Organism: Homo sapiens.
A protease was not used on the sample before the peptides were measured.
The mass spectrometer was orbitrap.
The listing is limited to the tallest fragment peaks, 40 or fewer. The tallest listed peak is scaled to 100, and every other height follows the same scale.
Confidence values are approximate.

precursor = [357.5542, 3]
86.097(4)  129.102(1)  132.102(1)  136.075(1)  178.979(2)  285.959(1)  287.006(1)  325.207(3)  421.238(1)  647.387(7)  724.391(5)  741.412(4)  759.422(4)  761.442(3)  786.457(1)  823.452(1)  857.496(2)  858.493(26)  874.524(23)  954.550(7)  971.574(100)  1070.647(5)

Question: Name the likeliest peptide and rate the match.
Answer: VPARPYRVL
Reliability: secure, 99%

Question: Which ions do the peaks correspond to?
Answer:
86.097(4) [imm L/I]  129.102(1) [?]  132.102(1) [y1]  136.075(1) [imm Y]  178.979(2) [?]  285.959(1) [?]  287.006(1) [?]  325.207(3) [?]  421.238(1) [?]  647.387(7) [y5]  724.391(5) [?]  741.412(4) [int. PARPYR]  759.422(4) [?]  761.442(3) [?]  786.457(1) [y6-NH3]  823.452(1) [b7-NH3]  857.496(2) [y7-NH3]  858.493(26) [?]  874.524(23) [y7]  954.550(7) [y8-NH3]  971.574(100) [y8]  1070.647(5) [precursor]

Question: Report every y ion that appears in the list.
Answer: y1, y5, y7 and y8.

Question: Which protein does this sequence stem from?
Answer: Proliferation marker protein Ki-67 (MKI67, P46013), residues 729 to 737.